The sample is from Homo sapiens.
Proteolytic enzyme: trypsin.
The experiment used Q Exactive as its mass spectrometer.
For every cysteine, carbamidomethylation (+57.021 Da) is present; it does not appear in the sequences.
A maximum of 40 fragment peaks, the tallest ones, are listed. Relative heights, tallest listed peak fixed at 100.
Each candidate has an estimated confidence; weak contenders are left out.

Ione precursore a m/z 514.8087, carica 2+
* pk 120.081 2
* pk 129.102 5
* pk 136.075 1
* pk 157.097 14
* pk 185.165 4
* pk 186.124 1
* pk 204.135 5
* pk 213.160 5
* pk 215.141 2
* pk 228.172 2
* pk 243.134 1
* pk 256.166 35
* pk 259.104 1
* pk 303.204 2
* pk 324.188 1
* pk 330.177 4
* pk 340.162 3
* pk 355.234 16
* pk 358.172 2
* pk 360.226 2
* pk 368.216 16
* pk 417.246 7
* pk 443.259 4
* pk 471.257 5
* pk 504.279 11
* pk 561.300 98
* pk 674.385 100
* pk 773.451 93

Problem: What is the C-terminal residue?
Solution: K = lysine.

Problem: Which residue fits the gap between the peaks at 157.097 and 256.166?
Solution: The step is 99.069; valine (V) has residue mass 99.068 and matches it.

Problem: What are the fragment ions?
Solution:
| m/z | ion |
|---|---|
| 674.385 | y8 |
| 561.300 | y7 |
| 773.451 | y9 |
| 256.166 | b2 |
| 355.234 | b3 |
| 157.097 | b1 |
| 504.279 | y6 |
| 417.246 | y5 |
| 129.102 | a1 |
| 213.160 | int VL |
| 204.135 | y2 |
| 185.165 | int VL-28 |
| 303.204 | y3 |
| 360.226 | y4 |
| 228.172 | a2 |
| 186.124 | y2-18 |
| 259.104 | int GSGG |

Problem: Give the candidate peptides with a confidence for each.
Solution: (carb)-LVVLGSGGVGK
Confidence: strong, 85%
Runners-up: another sequence or form (very weak, 15%)

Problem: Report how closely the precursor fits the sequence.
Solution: Referenced to the computed m/z of 514.8086, the error is +0.2 ppm.

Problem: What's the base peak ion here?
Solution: Assignment for m/z 674.385: y8, i.e. the last 8 residues (LGSGGVGK), charge 1+.

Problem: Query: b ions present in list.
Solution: b1, b2 and b3.